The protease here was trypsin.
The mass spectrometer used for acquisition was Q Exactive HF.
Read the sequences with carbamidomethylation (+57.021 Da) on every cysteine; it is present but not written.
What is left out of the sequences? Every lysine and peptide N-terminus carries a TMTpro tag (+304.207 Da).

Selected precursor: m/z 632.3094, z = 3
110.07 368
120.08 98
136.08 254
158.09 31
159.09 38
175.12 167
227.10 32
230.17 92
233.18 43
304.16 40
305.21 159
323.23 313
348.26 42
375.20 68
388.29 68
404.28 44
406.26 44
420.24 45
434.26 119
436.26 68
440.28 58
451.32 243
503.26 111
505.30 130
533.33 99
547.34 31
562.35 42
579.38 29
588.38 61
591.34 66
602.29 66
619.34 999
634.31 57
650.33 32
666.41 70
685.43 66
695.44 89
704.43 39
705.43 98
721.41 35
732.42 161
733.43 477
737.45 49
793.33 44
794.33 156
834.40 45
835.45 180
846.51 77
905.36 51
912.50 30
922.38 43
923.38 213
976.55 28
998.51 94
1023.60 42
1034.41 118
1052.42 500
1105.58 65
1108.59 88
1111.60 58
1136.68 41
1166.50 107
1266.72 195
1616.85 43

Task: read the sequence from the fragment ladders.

The precursor at m/z 632.3094 with charge 3+ has a neutral mass of 1893.906 Da.

y ions, from the C-terminus, starting at water plus a proton (19.018):
y1 175.12: +156.10 = R
y2 304.16: +129.04 = E
y3 375.20: +71.04 = A
y4 503.26: +128.06 = Q
Subtract the last y ion from the whole peptide (MH+): 1391.65 = an unassigned stretch

b ladder from the N-terminus, baseline proton = 1.007:
b1 434.26: +433.25 = E with the terminal +304.21
b2 505.30: +71.04 = A
b3 619.34: +114.04 = N
b4 732.42: +113.08 = L/I

Across the two ladders, b 732.42 to the complement of y 503.26: 660.24 = an unassigned stretch

Combined: EANL[660.24 Da]QAER. These steps give only the mass of each gap. L = Leu or Ile.

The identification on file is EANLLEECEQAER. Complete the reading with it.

The gap of 660.24 is LEEC[Carbamidomethyl]E, calculated 660.242.
Calculated mass 1893.906 Da; observed 1893.906 Da.

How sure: 99%
Fragment ions:
* 175.12 = y1
* 304.16 = y2
* 375.20 = y3
* 503.26 = y4
* 434.26 = b1
* 505.30 = b2
* 619.34 = b3
* 732.42 = b4
* 158.09 = y1-NH3
* 406.26 = a1
* 591.34 = a3
* 704.43 = a4
* 305.21 = whole tag